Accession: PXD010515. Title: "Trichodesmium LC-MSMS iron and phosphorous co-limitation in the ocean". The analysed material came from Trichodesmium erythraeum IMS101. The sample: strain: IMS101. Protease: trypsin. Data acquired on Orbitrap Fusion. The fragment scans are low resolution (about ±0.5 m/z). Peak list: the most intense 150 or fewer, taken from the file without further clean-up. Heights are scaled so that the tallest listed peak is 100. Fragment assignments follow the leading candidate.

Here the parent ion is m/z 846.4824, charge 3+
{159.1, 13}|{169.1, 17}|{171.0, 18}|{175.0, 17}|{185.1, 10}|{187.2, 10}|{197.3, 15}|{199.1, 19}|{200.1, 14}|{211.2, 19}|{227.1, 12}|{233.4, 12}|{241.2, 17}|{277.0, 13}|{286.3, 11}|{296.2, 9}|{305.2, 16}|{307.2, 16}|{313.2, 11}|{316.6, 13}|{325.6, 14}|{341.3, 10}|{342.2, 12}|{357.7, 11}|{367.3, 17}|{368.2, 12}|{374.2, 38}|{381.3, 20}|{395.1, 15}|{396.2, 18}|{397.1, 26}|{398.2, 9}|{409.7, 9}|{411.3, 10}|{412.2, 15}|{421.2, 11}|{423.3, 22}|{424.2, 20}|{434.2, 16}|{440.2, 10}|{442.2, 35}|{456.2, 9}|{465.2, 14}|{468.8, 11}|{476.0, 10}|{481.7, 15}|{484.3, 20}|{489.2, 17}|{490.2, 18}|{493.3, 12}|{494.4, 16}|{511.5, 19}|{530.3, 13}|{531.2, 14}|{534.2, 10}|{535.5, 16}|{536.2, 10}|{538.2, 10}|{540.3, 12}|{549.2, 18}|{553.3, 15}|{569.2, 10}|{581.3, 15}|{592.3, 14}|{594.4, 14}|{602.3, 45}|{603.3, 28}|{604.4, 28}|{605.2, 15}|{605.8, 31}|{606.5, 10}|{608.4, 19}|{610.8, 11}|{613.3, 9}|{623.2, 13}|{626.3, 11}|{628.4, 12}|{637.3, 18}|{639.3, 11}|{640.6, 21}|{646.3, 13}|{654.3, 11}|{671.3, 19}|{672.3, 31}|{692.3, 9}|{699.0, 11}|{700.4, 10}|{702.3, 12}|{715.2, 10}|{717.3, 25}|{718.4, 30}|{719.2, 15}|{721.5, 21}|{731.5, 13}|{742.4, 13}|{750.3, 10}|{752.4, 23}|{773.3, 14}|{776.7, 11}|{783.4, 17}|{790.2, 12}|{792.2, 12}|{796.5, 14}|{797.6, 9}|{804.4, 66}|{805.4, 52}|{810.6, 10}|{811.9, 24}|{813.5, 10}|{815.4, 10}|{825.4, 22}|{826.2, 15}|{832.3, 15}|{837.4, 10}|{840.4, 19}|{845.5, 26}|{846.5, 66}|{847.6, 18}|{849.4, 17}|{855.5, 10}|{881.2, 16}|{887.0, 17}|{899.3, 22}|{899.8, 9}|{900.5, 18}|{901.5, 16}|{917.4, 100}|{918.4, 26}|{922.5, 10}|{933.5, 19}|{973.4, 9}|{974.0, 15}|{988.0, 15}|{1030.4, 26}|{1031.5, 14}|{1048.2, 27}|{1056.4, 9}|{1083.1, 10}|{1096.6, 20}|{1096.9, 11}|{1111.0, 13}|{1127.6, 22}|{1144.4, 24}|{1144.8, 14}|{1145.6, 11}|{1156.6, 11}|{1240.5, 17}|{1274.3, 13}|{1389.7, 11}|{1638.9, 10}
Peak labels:
175.0 → y1+
374.2 → y3+
489.2 → y4+
540.3 → b5-H2O+
602.3 → y5+
605.8 → b12++
671.3 → b6+
717.3 → y6+
721.5 → y13++
742.4 → b7+
804.4 → y7+
813.5 → b8+
917.4 → y8+
918.4 → y8+ isotope
1096.6 → b11+
Rank 1: YLAPLIAASPVLALNILSDIDAQR, 0.99
Modifications: none
Elemental formula: C116H193N29O34
Intensity explained: 18%
Backbone bonds with an ion: 12 of 23
Protein: DUF2079 domain-containing protein (Tery_0414, Q119E7)
Protein positions: 284-307
Taxon: Trichodesmium erythraeum